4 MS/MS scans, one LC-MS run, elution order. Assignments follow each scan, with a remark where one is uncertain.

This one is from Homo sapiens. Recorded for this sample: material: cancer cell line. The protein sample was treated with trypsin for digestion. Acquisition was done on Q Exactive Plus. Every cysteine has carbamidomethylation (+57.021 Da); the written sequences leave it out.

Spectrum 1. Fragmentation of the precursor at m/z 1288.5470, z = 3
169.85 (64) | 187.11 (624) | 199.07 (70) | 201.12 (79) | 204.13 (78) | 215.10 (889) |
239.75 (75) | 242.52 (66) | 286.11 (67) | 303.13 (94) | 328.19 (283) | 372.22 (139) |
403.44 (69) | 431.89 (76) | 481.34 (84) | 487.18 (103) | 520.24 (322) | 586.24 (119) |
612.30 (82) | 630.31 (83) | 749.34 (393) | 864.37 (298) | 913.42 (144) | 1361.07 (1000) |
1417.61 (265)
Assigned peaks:
204.13 → y2
520.24 → y5
749.34 → y7
864.37 → y8
215.10 → b2
328.19 → b3
630.31 → b6
612.30 → b6-H2O
913.42 → b9-H2O
187.11 → a2
201.12 → int(IS)
303.13 → int(SNT)
Peptide call: DVISNTSDVIGTCEAADVAQKVDEDS[Phospho]AEDTQSNDGK (25%) / DVISNTS[Phospho]DVIGTCEAADVAQKVDEDSAEDTQSNDGK (15%) / DVISNTSDVIGT[Phospho]CEAADVAQKVDEDSAEDTQSNDGK (5%) / DVISNT[Phospho]SDVIGTCEAADVAQKVDEDSAEDTQSNDGK (5%)

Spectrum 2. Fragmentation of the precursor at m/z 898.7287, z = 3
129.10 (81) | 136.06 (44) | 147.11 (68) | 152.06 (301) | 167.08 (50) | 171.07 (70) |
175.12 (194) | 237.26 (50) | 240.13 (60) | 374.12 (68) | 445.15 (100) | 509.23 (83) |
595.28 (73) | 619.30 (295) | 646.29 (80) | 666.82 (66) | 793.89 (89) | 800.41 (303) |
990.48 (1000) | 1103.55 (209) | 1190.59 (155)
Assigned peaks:
175.12 → y1
619.30 → y5
990.48 → y9
1103.55 → y10
1190.59 → y11
240.13 → b2-NH3
Peptide call: QKS[Phospho]AEPS[Phospho]PTVMSTSLGSNLSELDR (20%) / QKSAEPS[Phospho]PTVMS[Phospho]TSLGSNLSELDR (15%) / QKSAEPS[Phospho]PT[Phospho]VMSTSLGSNLSELDR (10%)

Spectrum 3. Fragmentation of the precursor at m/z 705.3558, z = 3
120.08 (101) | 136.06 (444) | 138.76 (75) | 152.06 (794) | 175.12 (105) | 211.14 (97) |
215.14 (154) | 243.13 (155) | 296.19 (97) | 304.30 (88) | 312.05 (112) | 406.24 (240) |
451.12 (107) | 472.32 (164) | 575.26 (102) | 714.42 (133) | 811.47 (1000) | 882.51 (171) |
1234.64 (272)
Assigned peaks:
175.12 → y1
472.32 → y4
714.42 → y6
811.47 → y7
406.24 → y7++
882.51 → y8
243.13 → b2
1234.64 → y12-H3PO4
215.14 → a2
211.14 → int(PL)
451.12 → int(PS[Phospho]GE)
Peptide call: ELVEPLTPS[Phospho]GEAPNQALLR (60%) / ELVEPLT[Phospho]PSGEAPNQALLR (30%)

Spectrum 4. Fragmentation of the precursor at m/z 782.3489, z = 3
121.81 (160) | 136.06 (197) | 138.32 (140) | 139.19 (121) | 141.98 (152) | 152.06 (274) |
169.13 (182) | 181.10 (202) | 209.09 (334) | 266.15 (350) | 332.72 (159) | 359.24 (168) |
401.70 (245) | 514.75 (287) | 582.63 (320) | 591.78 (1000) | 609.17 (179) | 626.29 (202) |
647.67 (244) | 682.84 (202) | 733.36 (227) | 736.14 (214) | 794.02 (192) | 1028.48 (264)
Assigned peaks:
401.70 → y7++
514.75 → y9++
591.78 → y11++
209.09 → b2
626.29 → y12-H3PO4++
682.84 → y13-H3PO4++
733.36 → y14-H3PO4++
181.10 → a2
Peptide call: [Gln->pyro-Glu]-QPPVS[Phospho]PLTLS[Phospho]PGPEAHQGFSR (90%)